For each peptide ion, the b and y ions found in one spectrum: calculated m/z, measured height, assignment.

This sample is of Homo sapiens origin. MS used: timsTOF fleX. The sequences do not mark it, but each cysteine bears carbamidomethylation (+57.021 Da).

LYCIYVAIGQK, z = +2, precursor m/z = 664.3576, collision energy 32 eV
moz=332.193 h=32 ann=y3
moz=437.185 h=46 ann=b3
moz=445.277 h=13 ann=y4
moz=516.314 h=42 ann=y5
moz=550.269 h=10 ann=b4
moz=615.382 h=60 ann=y6
moz=713.333 h=11 ann=b5
moz=778.446 h=100 ann=y7
moz=812.401 h=18 ann=b6
moz=883.438 h=9 ann=b7
moz=891.530 h=70 ann=y8
moz=1051.560 h=53 ann=y9
moz=1053.544 h=14 ann=b9
moz=1181.602 h=3 ann=b10
moz=1214.624 h=6 ann=y10

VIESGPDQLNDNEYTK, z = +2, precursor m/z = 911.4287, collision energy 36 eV
moz=342.202 h=54 ann=b3
moz=411.224 h=48 ann=y3
moz=429.234 h=43 ann=b4
moz=654.309 h=9 ann=y5
moz=698.336 h=49 ann=b7
moz=769.336 h=64 ann=y6
moz=826.394 h=53 ann=b8
moz=883.379 h=100 ann=y7
moz=996.463 h=36 ann=y8
moz=1053.521 h=43 ann=b10
moz=1124.522 h=53 ann=y9
moz=1168.548 h=27 ann=b11
moz=1282.591 h=21 ann=b12
moz=1336.602 h=40 ann=y11

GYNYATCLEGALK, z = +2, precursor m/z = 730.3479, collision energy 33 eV
moz=335.135 h=17 ann=b3
moz=388.255 h=55 ann=y4
moz=498.198 h=45 ann=b4
moz=517.298 h=35 ann=y5
moz=569.235 h=43 ann=b5
moz=630.382 h=100 ann=y6
moz=670.283 h=21 ann=b6
moz=790.413 h=61 ann=y7
moz=830.314 h=19 ann=b7
moz=891.460 h=62 ann=y8
moz=962.498 h=70 ann=y9
moz=1125.561 h=36 ann=y10
moz=1200.499 h=18 ann=b11
moz=1239.604 h=10 ann=y11

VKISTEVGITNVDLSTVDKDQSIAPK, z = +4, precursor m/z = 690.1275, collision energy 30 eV
moz=244.166 h=25 ann=y2
moz=315.203 h=18 ann=y3
moz=428.287 h=35 ann=y4
moz=464.279 h=46 ann=b9^2
moz=514.803 h=65 ann=b10^2
moz=571.824 h=56 ann=b11^2
moz=601.325 h=39 ann=y11^2
moz=621.359 h=52 ann=b12^2
moz=643.377 h=32 ann=y6
moz=644.841 h=48 ann=y12^2
moz=658.377 h=44 ann=b6
moz=678.872 h=39 ann=b13^2
moz=701.383 h=24 ann=y13^2
moz=735.414 h=31 ann=b14^2
moz=757.445 h=13 ann=b7
moz=758.404 h=55 ann=y7
moz=758.896 h=84 ann=y14^2
moz=808.430 h=56 ann=y15^2
moz=814.467 h=52 ann=b8
moz=829.454 h=32 ann=b16^2
moz=865.452 h=51 ann=y16^2
moz=886.499 h=6 ann=y8
moz=915.976 h=100 ann=y17^2
moz=927.551 h=46 ann=b9
moz=972.518 h=32 ann=y18^2
moz=1001.029 h=34 ann=y19^2
moz=1001.526 h=46 ann=y9
moz=1028.599 h=28 ann=b10
moz=1050.563 h=40 ann=y20^2
moz=1122.092 h=15 ann=b21^2
moz=1142.642 h=25 ann=b11
moz=1165.608 h=25 ann=y22^2

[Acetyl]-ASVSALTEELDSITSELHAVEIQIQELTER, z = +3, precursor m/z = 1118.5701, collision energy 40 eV
moz=387.187 h=56 ann=b4
moz=458.225 h=51 ann=b5
moz=518.293 h=19 ann=y4
moz=571.309 h=100 ann=b6
moz=647.336 h=18 ann=y5
moz=672.356 h=56 ann=b7
moz=775.394 h=26 ann=y6
moz=783.418 h=73 ann=y13^2
moz=888.479 h=77 ann=y7
moz=904.481 h=56 ann=y15^2
moz=930.441 h=9 ann=b9
moz=947.997 h=23 ann=y16^2
moz=998.521 h=94 ann=y17^2
moz=998.989 h=31 ann=b19^2
moz=1016.537 h=44 ann=y8
moz=1043.526 h=8 ann=b10
moz=1055.063 h=84 ann=y18^2
moz=1098.579 h=46 ann=y19^2
moz=1113.045 h=19 ann=b21^2
moz=1129.621 h=17 ann=y9
moz=1156.092 h=72 ann=y20^2
moz=1158.552 h=54 ann=b11
moz=1212.635 h=20 ann=y21^2
moz=1233.616 h=22 ann=b23^2
moz=1258.664 h=41 ann=y10
moz=1277.156 h=73 ann=y22^2
moz=1341.677 h=65 ann=y23^2
moz=1392.201 h=53 ann=y24^2
moz=1448.743 h=41 ann=y25^2
moz=1484.261 h=27 ann=y26^2

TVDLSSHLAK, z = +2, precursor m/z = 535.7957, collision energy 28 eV
moz=316.150 h=27 ann=b3
moz=331.234 h=14 ann=y3
moz=429.234 h=16 ann=b4
moz=468.293 h=42 ann=y4
moz=516.266 h=25 ann=b5
moz=555.325 h=54 ann=y5
moz=642.357 h=31 ann=y6
moz=740.357 h=12 ann=b7
moz=755.441 h=32 ann=y7
moz=853.441 h=38 ann=b8
moz=870.468 h=100 ann=y8
moz=969.536 h=19 ann=y9

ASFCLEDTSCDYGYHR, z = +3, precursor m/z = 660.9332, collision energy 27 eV
moz=532.263 h=66 ann=y4
moz=637.249 h=100 ann=y10^2
moz=708.302 h=42 ann=b6
moz=758.312 h=94 ann=y12^2
moz=970.384 h=37 ann=y7
moz=1515.617 h=9 ann=y12

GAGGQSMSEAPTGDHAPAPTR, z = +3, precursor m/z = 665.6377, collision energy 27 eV
moz=458.199 h=60 ann=b6
moz=541.309 h=56 ann=y5
moz=560.281 h=40 ann=y11^2
moz=589.240 h=66 ann=b7
moz=612.346 h=37 ann=y6
moz=703.837 h=55 ann=y14^2
moz=727.802 h=73 ann=b16^2
moz=812.873 h=100 ann=y16^2
moz=876.902 h=89 ann=y17^2